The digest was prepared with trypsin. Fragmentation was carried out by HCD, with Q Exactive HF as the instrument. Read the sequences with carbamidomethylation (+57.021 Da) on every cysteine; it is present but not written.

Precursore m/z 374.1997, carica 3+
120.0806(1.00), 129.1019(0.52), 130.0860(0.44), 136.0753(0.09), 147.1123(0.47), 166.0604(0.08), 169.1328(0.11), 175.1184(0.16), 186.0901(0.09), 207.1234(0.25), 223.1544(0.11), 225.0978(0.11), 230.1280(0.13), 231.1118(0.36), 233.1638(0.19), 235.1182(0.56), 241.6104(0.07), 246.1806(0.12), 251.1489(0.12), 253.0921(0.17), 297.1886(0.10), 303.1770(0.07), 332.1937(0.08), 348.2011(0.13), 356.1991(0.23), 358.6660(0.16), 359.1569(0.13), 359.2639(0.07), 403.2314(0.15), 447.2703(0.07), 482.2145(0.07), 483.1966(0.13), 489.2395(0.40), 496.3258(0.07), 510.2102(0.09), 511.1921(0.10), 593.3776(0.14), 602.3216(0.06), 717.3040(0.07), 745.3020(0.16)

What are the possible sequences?
QFDHPHIVK
ID confidence: confident
Alternative assignments: none

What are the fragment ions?
imm F = 120.0806 | y1-18 = 129.1019 | y1-17 = 130.0860 | y1 = 147.1123 | y2 = 246.1806 | y5^2 = 297.1886 | int. PHI = 348.2011 | y3 = 359.2639 | int. PHIV = 447.2703 | y4 = 496.3258 | b4-18 = 510.2102 | b4-17 = 511.1921 | y5 = 593.3776 | b6-17 = 745.3020

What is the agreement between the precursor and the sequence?
The error is -4.7 ppm, given a calculated m/z of 374.2015.

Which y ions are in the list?
y1, y2, y3, y4 and y5.

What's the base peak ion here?
The peak at m/z 120.0806 comes from imm F, that is, the immonium ion of phenylalanine.

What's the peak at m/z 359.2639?
m/z 359.2639 is y3: the last 3 residues (IVK), charge 1+.